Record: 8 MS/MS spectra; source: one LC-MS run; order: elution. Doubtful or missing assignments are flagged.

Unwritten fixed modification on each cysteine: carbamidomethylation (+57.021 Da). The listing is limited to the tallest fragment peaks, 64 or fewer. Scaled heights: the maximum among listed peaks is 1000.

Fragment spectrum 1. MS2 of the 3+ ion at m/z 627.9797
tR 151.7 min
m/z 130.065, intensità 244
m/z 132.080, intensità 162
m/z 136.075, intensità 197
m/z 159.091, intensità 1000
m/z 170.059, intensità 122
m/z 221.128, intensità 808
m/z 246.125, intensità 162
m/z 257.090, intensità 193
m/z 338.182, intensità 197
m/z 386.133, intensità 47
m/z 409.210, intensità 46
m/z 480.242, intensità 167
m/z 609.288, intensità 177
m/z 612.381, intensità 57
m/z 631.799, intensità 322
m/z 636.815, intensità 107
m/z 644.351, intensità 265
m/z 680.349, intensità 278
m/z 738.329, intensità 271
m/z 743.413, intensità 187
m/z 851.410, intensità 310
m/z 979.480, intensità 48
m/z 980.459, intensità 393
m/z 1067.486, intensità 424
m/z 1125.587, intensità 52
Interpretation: TFCIPHGGGGPGMGPIGIR at M+1, probability 60% or something else, probability 40%
Peak labels: 221.128 a2, 612.381 y6, 680.349 y15++, 738.329 b6-H2O, 743.413 y7, 1125.587 y13

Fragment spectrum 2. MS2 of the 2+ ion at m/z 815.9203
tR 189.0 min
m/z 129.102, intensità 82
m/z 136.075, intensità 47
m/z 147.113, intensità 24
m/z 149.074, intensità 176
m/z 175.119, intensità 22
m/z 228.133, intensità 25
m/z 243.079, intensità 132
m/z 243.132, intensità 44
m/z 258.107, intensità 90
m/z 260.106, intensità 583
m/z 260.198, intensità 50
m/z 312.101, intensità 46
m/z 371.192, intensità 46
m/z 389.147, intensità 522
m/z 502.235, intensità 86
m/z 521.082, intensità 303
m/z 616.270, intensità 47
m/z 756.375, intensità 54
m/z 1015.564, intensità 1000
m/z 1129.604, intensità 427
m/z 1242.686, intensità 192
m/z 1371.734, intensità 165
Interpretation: MQQ[+0.9840]LNPSEISEIIK, probability 90%
PTMs: deamidation on Q3
Theoretical neutral mass: 1629.8284 Da
Matched intensity: 84%
Peak labels: 129.102 y1-H2O, 147.113 y1, 228.133 internal LN, 243.079 b2-NH3, 243.132 internal Q[+0.9840]L, 258.107 internal QQ[+0.9840], 260.106 b2, 260.198 y2, 371.192 internal QQ[+0.9840]L, 389.147 b3, 502.235 b4, 616.270 b5, 1015.564 y9, 1129.604 y10, 1242.686 y11, 1371.734 y12

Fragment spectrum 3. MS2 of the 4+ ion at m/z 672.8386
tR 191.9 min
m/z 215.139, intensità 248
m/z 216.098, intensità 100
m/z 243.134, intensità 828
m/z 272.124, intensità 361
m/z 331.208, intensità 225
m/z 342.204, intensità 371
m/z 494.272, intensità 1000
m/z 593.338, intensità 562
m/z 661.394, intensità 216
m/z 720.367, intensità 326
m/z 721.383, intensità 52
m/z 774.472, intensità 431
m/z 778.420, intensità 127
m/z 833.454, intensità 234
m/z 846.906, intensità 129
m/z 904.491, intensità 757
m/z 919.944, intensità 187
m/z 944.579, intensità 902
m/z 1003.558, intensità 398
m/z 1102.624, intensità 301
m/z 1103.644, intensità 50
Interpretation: QLWWGHRIPAWYDEAGQVYVGR at M+1, probability 60% or something else, probability 40%
Peak labels: 331.208 y3, 494.272 y4, 593.338 y5, 778.420 y7, 846.906 b13-NH3++, 919.944 b14++

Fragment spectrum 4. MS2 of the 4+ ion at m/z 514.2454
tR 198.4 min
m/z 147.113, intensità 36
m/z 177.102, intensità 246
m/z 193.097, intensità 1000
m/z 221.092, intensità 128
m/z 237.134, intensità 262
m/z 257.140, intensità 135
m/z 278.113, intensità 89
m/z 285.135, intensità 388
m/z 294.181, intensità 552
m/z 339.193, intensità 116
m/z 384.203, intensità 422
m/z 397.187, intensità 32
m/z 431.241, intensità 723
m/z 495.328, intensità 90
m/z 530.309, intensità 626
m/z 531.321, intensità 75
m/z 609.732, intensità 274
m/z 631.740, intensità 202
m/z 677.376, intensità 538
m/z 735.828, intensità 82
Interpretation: unknown

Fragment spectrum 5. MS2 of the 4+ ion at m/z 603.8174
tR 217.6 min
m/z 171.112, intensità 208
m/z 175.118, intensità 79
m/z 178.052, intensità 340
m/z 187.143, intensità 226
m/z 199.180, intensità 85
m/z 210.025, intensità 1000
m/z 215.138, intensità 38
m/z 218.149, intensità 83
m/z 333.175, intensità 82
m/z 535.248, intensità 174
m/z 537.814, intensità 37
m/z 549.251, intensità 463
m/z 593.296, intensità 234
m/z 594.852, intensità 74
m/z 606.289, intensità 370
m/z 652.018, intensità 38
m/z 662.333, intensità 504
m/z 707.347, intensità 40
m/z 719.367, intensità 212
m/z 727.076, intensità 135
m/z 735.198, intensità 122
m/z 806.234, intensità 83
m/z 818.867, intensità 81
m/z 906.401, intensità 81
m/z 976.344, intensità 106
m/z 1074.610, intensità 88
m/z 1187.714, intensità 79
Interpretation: YKELKDIIAILGM[+15.9949]DELSEADK at M+2, probability 90%
PTMs: oxidation on M13
Theoretical neutral mass: 2409.2349 Da
Matched intensity: 26%
Peak labels: 333.175 y3, 537.814 b9++, 549.251 y5, 662.333 y6, 906.401 y8, 1074.610 b9, 1187.714 b10

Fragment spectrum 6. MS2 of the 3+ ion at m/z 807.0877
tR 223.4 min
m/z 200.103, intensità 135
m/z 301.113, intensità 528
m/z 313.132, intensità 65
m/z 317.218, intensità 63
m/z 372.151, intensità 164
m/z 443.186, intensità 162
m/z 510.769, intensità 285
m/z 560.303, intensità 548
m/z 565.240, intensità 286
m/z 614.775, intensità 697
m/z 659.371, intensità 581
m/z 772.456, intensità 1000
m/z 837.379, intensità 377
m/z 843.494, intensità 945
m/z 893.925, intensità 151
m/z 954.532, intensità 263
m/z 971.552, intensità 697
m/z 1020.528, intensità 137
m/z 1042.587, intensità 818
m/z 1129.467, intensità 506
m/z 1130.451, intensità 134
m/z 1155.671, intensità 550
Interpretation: ANDAAGDGTTTATVLAQSIVNEGLK at M+2, probability 90%
PTMs: none
Theoretical neutral mass: 2416.2082 Da
Matched intensity: 42%
Peak labels: 200.103 internal AQ, 301.113 b3, 317.218 y3, 372.151 b4, 443.186 b5, 560.303 y5, 659.371 y6, 772.456 y7, 1129.467 b13-H2O, 1130.451 b13-NH3

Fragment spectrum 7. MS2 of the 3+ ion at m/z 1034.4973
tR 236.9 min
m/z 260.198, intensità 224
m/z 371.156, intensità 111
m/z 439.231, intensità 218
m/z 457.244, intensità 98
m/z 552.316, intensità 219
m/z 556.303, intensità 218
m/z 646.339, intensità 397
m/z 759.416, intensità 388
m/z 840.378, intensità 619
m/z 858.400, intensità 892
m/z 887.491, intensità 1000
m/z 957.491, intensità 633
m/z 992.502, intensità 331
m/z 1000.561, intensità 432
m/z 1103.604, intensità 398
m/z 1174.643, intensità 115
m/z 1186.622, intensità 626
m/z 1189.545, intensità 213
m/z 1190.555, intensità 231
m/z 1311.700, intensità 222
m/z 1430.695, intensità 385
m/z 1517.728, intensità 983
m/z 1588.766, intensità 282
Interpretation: GLNTAVGDEGGFAPNLASN[+0.9840]EDALGAIAEAVEK, probability 85% or something else, probability 15%
PTMs: deamidation on N19
Theoretical neutral mass: 3100.4837 Da
Matched intensity: 70%
Peak labels: 439.231 b5-H2O, 457.244 b5, 556.303 b6, 646.339 y6, 759.416 y7, 840.378 b9-NH3, 887.491 y9, 992.502 y20++, 1000.561 y10, 1186.622 y12, 1189.545 b13, 1190.555 b13 iso1, 1430.695 y14, 1517.728 y15, 1588.766 y16

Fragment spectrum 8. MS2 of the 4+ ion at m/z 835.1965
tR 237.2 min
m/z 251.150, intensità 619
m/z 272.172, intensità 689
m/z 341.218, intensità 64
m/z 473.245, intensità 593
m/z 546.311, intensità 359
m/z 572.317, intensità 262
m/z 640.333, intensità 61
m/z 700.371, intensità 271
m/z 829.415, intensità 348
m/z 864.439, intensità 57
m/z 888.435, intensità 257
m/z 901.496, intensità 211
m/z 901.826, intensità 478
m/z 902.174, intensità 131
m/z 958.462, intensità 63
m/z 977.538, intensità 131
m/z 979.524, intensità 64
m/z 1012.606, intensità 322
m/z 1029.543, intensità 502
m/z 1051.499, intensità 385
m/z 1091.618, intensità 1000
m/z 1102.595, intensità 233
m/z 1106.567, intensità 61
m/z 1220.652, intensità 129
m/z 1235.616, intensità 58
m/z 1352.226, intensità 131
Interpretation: HIYGYPGGALLHVYDALFKEPEVEHILVR at M+2, probability 90%
PTMs: none
Theoretical neutral mass: 3334.7503 Da
Matched intensity: 42%
Peak labels: 251.150 b2, 546.311 y9++, 640.333 b12++, 864.439 b16++, 901.496 y24+++, 901.826 y24+++ iso1, 977.538 y8-NH3, 979.524 y16++, 1091.618 y9, 1220.652 y10

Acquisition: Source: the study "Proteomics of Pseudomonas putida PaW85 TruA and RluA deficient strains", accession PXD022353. Sample from Pseudomonas putida KT2440. The sample: strain: PaW85 (KT2440 isogenic); material: whole cells; genotype: truA deletion; medium: M9 glucose + casamino acids; time: mid-log phase. Cleaved with trypsin. The instrument in this experiment was LTQ Orbitrap XL.